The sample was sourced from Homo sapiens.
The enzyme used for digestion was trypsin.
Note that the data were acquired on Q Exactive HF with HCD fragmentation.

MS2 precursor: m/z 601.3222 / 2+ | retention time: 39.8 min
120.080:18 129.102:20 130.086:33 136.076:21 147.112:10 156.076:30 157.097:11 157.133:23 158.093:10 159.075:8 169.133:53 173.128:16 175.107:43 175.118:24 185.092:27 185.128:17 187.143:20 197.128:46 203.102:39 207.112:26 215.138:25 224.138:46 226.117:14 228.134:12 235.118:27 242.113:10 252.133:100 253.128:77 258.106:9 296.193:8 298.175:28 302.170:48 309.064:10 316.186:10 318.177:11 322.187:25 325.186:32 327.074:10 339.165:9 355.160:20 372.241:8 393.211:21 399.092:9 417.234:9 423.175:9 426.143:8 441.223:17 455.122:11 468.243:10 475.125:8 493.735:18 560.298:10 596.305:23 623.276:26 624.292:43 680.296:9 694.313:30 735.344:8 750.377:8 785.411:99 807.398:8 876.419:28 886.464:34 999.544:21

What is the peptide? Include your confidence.
  TTITPQEINGK	0.99

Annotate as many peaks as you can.
129.10 (y1-H2O), 130.09 (y1-NH3), 147.11 (y1), 175.11 (a2), 185.09 (b2-H2O), 203.10 (b2), 298.18 (b3-H2O), 316.19 (b3), 318.18 (y3), 355.16 (internal PQE), 393.21 (y7(2+)), 417.23 (b4), 468.24 (internal PQEI), 560.30 (y5), 785.41 (y7), 886.46 (y8), 999.54 (y9)

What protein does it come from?
Alpha-actinin-1 (ACTN1, P12814), residues 593 to 603.

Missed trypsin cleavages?
No missed cleavages.

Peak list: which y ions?
y1, y3, y5, y7, y8 and y9.